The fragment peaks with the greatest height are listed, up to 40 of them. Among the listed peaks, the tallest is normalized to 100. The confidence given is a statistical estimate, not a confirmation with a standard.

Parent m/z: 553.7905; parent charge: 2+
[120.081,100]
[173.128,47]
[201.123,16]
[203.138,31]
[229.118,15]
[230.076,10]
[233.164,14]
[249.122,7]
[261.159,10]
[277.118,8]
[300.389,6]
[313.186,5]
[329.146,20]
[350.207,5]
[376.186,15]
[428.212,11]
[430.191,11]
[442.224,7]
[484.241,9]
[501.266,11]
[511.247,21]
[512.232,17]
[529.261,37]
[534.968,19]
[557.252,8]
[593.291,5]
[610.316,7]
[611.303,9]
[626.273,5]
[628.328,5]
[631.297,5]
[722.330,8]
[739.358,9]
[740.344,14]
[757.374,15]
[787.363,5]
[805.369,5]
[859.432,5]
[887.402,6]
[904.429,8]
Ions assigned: y2 +LA at 203.138; y3 +F at 350.207; b2 +SI at 201.123; b4 +DN at 430.191; b5 +V at 529.261; b6 +V at 628.328; b7 +E at 757.374; b8 +F at 904.429; b5-H2O at 511.247; b5-NH3 at 512.232; b6-H2O at 610.316; b6-NH3 at 611.303; b7-H2O at 739.358; b7-NH3 at 740.344; b8-NH3 at 887.402; a2 at 173.128; a5 at 501.266; ID internal at 229.118; DN internal at 230.076; FL-CO internal at 233.164; EF-CO internal at 249.122; FL internal at 261.159; EF internal at 277.118; NVV internal at 313.186; DNV internal at 329.146; VEF internal at 376.186; DNVV internal at 428.212; immonium F at 120.081
Matches:
* SIDNVVEFLA (99%)
Modified residues: none | Formula: C50H79N11O17 | Monoisotopic mass: 1105.5655 Da | Precursor mass error: +0.8 ppm | Explained intensity: 85% | Order not fixed by the main ion series: S1-I2, D3-N4, L9-A10

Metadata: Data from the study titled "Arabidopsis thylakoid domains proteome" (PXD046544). The biological material was derived from Arabidopsis thaliana. enzyme=trypsin. Fragmentation by HCD; spectra measured on Q Exactive.